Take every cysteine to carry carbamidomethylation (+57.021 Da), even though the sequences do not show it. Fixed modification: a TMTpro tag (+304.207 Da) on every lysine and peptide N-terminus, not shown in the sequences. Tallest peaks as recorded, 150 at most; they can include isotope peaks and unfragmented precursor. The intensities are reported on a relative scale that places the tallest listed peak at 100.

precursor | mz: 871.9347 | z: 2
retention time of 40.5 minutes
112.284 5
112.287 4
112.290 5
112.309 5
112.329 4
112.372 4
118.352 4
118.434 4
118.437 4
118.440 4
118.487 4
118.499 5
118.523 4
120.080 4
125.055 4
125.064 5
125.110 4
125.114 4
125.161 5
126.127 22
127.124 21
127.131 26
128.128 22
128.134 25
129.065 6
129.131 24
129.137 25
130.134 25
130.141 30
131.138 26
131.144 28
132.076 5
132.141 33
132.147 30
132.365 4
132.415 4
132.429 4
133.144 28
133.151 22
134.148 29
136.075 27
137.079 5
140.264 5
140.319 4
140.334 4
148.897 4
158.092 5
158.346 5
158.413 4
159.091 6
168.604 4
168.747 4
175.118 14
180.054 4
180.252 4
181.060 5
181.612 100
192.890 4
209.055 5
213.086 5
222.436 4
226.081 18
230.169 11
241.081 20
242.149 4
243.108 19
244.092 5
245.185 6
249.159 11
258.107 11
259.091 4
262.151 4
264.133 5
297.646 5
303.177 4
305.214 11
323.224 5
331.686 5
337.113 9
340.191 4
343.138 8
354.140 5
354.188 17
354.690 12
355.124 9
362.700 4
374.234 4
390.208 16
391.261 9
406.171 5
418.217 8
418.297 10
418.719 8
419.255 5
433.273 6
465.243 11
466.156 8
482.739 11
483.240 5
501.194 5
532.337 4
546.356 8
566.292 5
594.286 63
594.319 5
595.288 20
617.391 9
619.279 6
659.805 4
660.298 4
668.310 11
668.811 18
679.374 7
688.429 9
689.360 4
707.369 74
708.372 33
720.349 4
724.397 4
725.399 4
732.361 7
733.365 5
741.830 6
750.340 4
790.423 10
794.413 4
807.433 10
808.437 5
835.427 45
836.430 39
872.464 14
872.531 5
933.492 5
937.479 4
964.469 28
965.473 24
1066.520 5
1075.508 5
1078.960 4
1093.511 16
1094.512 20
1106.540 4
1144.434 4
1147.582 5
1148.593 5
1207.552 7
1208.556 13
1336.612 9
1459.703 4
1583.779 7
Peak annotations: reporter ion = 126.13 | reporter ion = 127.12 | reporter ion = 127.13 | reporter ion = 128.13 | reporter ion = 128.13 | reporter ion = 129.13 | reporter ion = 129.14 | reporter ion = 130.13 | reporter ion = 130.14 | reporter ion = 131.14 | reporter ion = 131.14 | reporter ion = 132.14 | reporter ion = 132.15 | reporter ion = 133.14 | reporter ion = 133.15 | reporter ion = 134.15 | imm Y = 136.08 | imm Y isotope = 137.08 | y(2) = 245.19 | whole tag = 305.21 | internal NQY = 406.17 | b(1) = 465.24 | internal QEEN = 501.19 | a(2) = 566.29 | b(2) = 594.29 | b(2) isotope = 595.29 | a(3) = 679.37 | b(3)-H2O = 689.36 | b(3) = 707.37 | b(3) isotope = 708.37 | a(4) = 807.43 | a(4) isotope = 808.44 | b(4) = 835.43 | b(4) isotope = 836.43 | b(5) = 964.47 | b(5) isotope = 965.47 | b(6)-H2O = 1075.51 | b(6) = 1093.51 | b(6) isotope = 1094.51 | b(7) = 1207.55
Likeliest peptide: CELQEENQYLI (99%)
Modifications: only the fixed ones
Elemental formula: C69[13C]7H120N16[15N]2O26S
Theoretical neutral mass: 1741.8517 Da
Precursor mass error: +1.8 ppm
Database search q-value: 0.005
Residues the ladder does not order: Q8-Y9

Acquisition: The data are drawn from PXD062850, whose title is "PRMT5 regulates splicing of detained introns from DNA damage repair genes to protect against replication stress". Sample species: Homo sapiens. Urea lysis, reduction and alkylation, chloroform-methanol precipitation, LysC/trypsin digestion, TMT labelling, basic pH reversed-phase fractionation (96 concatenated to 24, 12 analysed), LC-MS/MS on Orbitrap Eclipse. Conditions of this sample: material: Merkel cell carcinoma cells. Proteolysis: trypsin. The instrument in this experiment was Orbitrap Eclipse; ions were fragmented by HCD.